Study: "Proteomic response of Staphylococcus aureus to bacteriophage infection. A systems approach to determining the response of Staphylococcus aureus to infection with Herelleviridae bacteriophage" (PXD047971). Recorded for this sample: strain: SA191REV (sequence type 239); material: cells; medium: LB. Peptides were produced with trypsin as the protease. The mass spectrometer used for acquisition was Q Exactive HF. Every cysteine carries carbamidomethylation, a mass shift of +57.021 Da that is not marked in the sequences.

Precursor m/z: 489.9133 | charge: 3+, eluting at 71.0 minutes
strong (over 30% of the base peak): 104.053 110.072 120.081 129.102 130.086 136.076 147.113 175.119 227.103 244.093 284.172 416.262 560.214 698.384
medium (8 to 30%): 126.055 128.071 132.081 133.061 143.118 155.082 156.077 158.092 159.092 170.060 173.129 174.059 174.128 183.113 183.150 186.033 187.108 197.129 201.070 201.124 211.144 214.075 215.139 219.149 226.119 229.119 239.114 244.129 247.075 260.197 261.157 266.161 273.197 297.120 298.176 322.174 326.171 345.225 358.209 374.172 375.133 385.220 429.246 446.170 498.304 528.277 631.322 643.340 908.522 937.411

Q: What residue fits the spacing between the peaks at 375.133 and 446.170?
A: Here the gap is 71.037, a match for alanine (A) with its residue mass of 71.037.

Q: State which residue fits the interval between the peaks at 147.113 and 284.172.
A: Observed difference: 137.059. Matching residue: histidine (H). Residue mass: 137.059.

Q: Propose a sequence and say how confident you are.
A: MDQANPLAELTHK
Conf.: 99%

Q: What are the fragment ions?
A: M immonium = 104.053 | H immonium = 110.072 | y1-H2O = 129.102 | y1-NH3 = 130.086 | y1 = 147.113 | b2 = 247.075 | y2-H2O = 266.161 | y2 = 284.172 | b3 = 375.133 | y3 = 385.220 | b4 = 446.170 | y4 = 498.304 | b5 = 560.214 | y6 = 698.384 | y8 = 908.522

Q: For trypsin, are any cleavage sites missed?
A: It has none.